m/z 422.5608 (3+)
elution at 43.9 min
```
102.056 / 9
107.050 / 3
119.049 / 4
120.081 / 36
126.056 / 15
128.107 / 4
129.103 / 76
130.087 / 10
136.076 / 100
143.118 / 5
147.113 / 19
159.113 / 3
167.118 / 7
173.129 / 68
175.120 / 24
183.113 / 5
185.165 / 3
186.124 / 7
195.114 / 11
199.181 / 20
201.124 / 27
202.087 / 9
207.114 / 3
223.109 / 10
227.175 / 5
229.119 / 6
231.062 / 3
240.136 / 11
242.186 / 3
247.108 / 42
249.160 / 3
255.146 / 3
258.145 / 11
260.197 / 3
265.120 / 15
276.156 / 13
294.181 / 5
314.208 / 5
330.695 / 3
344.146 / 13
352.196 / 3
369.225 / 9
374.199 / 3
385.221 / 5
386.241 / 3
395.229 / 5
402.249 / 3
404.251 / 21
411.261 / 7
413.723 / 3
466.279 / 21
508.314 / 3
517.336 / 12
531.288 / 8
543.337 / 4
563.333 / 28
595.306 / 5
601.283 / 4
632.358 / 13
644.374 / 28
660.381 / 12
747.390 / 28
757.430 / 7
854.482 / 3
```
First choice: EYLLDDIKEK
Reliability: confident
Chemical formula: C57H92N12O20
Precursor mass error: +4.3 ppm
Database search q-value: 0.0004
Protein match: Trigger factor (tig, A0AA87TGH7)
Precursor neutral mass: 1264.661 Da
Explained peaks:
ion	m/z
imm. Y	136.08
y1-H2O	129.10
y6	747.39
y3	404.25
y1	147.11
a2	265.12
y2	276.16
internal-LDD	344.15
y5	632.36
y4	517.34
y2-H2O	258.15
y1-NH3	130.09
a1	102.06
y6++	374.20
y3-H2O	386.24

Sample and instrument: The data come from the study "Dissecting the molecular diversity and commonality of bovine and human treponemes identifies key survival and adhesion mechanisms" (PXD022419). Sample conditions: organism: Treponema sp. T19; material: cell pellet. Proteins were proteolysed with trypsin. Recorded on Q Exactive.